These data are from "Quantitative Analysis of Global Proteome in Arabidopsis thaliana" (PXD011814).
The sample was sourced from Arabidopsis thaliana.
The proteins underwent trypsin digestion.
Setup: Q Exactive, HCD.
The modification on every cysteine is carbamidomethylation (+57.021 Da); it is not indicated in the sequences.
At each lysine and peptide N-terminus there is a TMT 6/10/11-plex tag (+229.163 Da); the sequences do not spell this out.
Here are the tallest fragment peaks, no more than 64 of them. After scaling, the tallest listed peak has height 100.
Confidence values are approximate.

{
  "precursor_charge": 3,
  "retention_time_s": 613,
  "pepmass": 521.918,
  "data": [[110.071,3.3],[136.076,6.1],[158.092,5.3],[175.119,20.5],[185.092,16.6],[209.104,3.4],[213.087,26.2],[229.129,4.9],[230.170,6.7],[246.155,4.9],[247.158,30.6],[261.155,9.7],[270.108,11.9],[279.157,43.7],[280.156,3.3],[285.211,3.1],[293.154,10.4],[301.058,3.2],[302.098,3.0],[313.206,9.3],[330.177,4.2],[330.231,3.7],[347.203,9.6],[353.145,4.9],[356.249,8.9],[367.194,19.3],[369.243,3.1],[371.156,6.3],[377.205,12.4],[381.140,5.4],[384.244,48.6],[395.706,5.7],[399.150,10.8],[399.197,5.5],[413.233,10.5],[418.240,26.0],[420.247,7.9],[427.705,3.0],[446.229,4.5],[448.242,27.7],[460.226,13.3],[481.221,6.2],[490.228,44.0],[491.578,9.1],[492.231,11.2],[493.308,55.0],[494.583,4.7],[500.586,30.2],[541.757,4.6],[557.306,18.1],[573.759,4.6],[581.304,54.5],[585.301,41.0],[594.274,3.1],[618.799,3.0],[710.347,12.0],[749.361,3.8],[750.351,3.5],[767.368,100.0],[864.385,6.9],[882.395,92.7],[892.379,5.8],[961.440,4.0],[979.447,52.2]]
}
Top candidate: M[Oxidation]AHPDGEYATAR 0.99
Monoisotopic mass: 1562.7350 Da
Intensity explained: 74%
Bond coverage: 11 of 11
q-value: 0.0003
Observed mass: 1562.732 Da
Residues the ladder does not order: none
Fragment annotation:
767.368  y7+
882.395  y8+
581.304  y5+
979.447  y9+
384.244  b2-CH4SO+
490.228  y9++
585.301  b3+
500.586  precursor-CH4SO+++
448.242  b2+
213.087  internal-PD
418.240  y4+
175.119  y1+
557.306  a3+
185.092  internal-PD-CO
377.205  b1+
710.347  y6+
270.108  internal-PDG
492.231  b7++
399.150  internal-PDGE
293.154  b3++
347.203  y3+
420.247  a2+
864.385  y8-H2O+
230.170  intact tag
481.221  y9-H2O++
136.076  imm Y
399.197  b5++
158.092  y1-NH3+
229.129  y2-NH3+
246.155  y2+
573.759  b8++
330.177  y3-NH3+
961.440  y9-H2O+
749.361  y7-H2O+
209.104  internal-AH
110.071  imm H
594.274  y11++
302.098  internal-DGE
427.705  b6++